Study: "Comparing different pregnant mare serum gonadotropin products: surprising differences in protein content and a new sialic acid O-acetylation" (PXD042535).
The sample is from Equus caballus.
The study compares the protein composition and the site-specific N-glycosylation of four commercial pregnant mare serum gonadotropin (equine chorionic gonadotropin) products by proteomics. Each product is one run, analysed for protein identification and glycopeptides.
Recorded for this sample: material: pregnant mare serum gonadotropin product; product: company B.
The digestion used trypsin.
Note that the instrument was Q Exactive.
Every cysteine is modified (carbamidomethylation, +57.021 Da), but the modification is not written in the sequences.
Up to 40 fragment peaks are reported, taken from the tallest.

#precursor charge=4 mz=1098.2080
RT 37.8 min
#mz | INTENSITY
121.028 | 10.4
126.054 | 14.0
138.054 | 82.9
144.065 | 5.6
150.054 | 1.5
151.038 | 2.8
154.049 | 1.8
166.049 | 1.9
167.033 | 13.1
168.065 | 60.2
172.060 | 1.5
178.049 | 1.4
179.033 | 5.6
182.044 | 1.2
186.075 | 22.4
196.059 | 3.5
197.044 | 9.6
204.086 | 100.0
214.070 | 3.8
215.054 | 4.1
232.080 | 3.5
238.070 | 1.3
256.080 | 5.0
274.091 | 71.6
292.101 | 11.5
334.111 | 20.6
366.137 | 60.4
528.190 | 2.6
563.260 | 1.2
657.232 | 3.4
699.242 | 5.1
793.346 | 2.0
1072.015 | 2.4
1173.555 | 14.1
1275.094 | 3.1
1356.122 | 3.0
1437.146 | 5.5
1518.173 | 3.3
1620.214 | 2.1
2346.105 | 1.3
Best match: unassigned
Precursor neutral mass: 4388.803 Da